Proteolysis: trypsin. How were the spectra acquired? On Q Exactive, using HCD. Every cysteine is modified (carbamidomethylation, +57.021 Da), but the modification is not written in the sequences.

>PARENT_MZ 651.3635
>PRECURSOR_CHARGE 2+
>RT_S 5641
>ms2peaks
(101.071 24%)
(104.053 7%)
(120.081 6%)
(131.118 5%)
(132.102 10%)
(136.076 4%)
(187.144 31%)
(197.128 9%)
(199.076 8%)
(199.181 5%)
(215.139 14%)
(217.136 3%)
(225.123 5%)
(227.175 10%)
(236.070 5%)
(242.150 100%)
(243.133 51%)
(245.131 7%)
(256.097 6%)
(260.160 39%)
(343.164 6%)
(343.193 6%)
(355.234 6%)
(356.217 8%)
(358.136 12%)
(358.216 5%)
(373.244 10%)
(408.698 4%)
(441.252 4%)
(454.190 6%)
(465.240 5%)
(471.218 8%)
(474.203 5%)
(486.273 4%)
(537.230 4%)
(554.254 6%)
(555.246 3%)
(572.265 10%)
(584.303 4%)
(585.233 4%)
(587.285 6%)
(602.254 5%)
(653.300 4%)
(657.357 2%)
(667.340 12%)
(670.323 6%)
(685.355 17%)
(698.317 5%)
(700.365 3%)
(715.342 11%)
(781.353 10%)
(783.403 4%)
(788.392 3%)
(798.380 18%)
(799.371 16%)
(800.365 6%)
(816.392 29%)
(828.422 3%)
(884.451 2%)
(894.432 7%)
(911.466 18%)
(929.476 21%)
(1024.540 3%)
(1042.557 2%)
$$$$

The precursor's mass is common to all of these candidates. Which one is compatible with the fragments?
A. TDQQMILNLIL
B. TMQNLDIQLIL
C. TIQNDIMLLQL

Option C. Match counts for b and y ions: 1 for A, 2 for B and 10 for C.

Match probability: 0.99
Fragment assignments:
y1 +L 132.10
y2 +Q 260.16
y3 +L 373.24
b2 +TI 215.14
b3 +Q 343.19
b5 +ND 572.27
b6 +I 685.36
b7 +M 816.39
b8 +L 929.48
b9 +L 1042.56
y2-H2O 242.15
y2-NH3 243.13
y3-H2O 355.23
y3-NH3 356.22
b2-H2O 197.13
b5-H2O 554.25
b5-NH3 555.25
b6-H2O 667.34
b7-H2O 798.38
b7-NH3 799.37
b8-H2O 911.47
b9-H2O 1024.54
a2 187.14
a6 657.36
a7 788.39
int LL-CO 199.18
int IM-CO 217.14
int LL 227.18
int IM 245.13
int NDI 343.16
int QND 358.14
int IML 358.22
int IQND 471.22
int NDIM 474.20
int MLLQ 486.27
imm. Q 101.07
imm. M 104.05